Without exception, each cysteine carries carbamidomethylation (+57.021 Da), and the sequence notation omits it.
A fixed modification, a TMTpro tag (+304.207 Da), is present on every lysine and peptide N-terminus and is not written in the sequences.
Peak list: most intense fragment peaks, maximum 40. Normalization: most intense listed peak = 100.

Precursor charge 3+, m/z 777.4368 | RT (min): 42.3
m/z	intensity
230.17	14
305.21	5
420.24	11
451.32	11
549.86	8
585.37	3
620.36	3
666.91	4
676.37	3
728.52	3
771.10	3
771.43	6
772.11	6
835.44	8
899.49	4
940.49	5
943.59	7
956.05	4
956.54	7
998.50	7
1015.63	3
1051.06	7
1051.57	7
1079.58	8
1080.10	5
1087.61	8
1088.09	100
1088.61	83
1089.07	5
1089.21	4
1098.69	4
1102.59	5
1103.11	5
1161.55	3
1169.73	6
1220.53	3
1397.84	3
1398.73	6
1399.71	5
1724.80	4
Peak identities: y1 +K (451.32) | y4 +SQK (1098.69) | y4++ (549.86) | y5 +A (1169.73) | y5++ (585.37) | y6++ +Y (666.91) | y10++ (899.49) | y11++ +I (956.05) | b1 +D (420.24) | b3 +IS (620.36) | b5 +TN (835.44) | b6 +Y (998.50) | b7 +Y (1161.55) | b11++ (940.49) | parent-H2O+++ (771.43) | cleaved tag (305.21)
ID: DISTNYYASQKK
Certainty: 99%
Close rivals: none found
Modified residues: only the fixed ones
Error: -9.2 ppm
Bond coverage: 8 of 11
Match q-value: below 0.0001
Residues whose order the peaks leave open: T4-N5, S9-K11

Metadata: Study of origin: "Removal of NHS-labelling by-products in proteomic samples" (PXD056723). Organisms in this study: Homo sapiens and Bos taurus. Digest: trypsin. Acquired on Orbitrap Ascend with HCD.